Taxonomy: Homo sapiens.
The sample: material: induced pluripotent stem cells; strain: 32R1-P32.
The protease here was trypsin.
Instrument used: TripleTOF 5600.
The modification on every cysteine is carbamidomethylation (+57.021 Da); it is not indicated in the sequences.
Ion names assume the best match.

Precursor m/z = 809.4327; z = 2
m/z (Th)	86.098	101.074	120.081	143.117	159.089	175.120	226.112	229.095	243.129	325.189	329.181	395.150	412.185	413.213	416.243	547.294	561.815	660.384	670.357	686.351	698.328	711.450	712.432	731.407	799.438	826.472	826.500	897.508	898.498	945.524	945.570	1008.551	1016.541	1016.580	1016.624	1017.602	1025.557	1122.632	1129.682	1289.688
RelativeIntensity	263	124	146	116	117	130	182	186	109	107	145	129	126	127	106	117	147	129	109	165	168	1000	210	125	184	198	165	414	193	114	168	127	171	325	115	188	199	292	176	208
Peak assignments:
imm. L/I 86.098
y1+ 175.120
b3+ 329.181
y4+ 547.294
y5+ 660.384
y8+ 945.570
y9+ 1016.580
y10+ 1129.682
y11+ 1289.688
Top candidate: TVQCIATIALMIQR
Match probability: 0.99
Mods: only the fixed ones | Formula: C69H124N20O20S2 | Precursor error: -14.4 ppm | Backbone bonds with an ion: 7 of 13 | Species: Homo sapiens | Residues the ladder does not order: T1-Q3, T7-A9, M11-Q13